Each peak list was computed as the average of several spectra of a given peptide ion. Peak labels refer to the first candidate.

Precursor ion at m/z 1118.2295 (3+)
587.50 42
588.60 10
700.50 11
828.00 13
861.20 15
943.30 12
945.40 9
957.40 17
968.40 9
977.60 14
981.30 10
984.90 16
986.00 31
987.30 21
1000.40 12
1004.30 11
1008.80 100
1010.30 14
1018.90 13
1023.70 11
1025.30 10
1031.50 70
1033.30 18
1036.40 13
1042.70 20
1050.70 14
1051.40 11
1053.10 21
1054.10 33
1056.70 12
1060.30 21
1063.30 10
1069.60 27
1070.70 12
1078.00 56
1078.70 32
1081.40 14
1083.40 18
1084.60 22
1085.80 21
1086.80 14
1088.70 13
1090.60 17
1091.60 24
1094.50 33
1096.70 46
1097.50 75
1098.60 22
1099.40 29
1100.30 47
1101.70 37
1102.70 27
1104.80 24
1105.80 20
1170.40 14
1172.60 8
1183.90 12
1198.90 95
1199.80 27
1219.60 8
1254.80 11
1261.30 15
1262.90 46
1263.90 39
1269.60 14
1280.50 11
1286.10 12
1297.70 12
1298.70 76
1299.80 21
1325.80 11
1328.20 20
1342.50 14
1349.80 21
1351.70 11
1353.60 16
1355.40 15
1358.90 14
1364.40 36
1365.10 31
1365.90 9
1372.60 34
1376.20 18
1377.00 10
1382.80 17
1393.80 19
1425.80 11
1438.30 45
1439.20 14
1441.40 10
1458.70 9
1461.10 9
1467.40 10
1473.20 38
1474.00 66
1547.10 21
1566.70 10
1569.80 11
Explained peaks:
587.50  y5
700.50  y6 +L
1056.70  y9 +NEL
861.20  y16^2
986.00  y18^2 +SY
1042.70  y19^2 +L
1078.00  y20^2 +A
1170.40  y22^2 +LA
1198.90  y23^2 +G
1298.70  y25^2 +AE
1364.40  y26^2 +M
1473.20  y28^2 +AM[Oxidation]
1547.10  y29^2 +M[Oxidation]
957.40  b8
1269.60  b12
1382.80  b13 +L
588.60  y5 13C
What it could be:
1. FIM[Oxidation]AM[Oxidation]MAEGLAALSYAANSLHANELLPTTLR, probability 0.50
2. FIM[Oxidation]AMM[Oxidation]AEGLAALSYAANSLHANELLPTTLR, probability 0.30
3. FIMAM[Oxidation]M[Oxidation]AEGLAALSYAANSLHANELLPTTLR, probability 0.05

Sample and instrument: The sample was taken from Rattus norvegicus. These are CID spectra. Fragments were measured at unit resolution, so match them within 0.5 m/z.